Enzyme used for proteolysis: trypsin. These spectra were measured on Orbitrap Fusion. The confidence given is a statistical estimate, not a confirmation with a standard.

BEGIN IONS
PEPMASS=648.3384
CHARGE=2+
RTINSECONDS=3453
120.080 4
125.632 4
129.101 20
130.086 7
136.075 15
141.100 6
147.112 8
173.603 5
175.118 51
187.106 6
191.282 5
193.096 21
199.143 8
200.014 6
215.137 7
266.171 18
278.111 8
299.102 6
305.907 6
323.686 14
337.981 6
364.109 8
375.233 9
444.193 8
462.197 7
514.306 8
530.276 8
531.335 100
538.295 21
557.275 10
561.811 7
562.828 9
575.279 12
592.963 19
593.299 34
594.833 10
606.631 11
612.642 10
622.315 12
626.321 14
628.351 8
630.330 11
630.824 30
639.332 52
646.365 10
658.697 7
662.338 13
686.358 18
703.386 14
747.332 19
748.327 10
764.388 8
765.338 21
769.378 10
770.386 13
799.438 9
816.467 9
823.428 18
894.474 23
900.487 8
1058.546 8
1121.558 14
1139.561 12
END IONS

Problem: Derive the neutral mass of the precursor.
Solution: Evaluating 2 × (m/z − 1.00728) gives 1294.662 Da.

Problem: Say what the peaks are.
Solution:
- 531.34: y(4)+
- 639.33: p-H2O++
- 175.12: y(1)+
- 593.30: b(6)+
- 538.30: y(10)++
- 765.34: b(8)+
- 193.10: a(2)+
- 747.33: b(8)-H2O+
- 686.36: y(6)-NH3+
- 136.08: imm. Y
- 1121.56: b(11)+
- 703.39: y(6)+
- 575.28: b(6)-H2O+
- 646.37: y(5)+
- 748.33: b(8)-NH3+
- 799.44: y(7)-NH3+
- 816.47: y(7)+
- 278.11: b(3)+
- 1058.55: y(10)-NH3+
- 628.35: y(5)-H2O+
- 900.49: y(8)-NH3+
- 514.31: y(4)-NH3+
- 215.14: int. TL
- 462.20: b(5)-H2O+

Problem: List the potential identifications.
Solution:
1. GYGTTLGN(deam)SLRR, probability 99%

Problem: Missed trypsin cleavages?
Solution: Number missed: 1, directly after R11.

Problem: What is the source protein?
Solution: DNA-directed RNA polymerase subunit alpha (rpoA, A0A3E2V8E9, Enterocloster citroniae), residues 31 to 42; the same sequence is also encoded elsewhere (other genes: 1).

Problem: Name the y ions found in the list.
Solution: y1, y4, y5, y6, y7 and y10.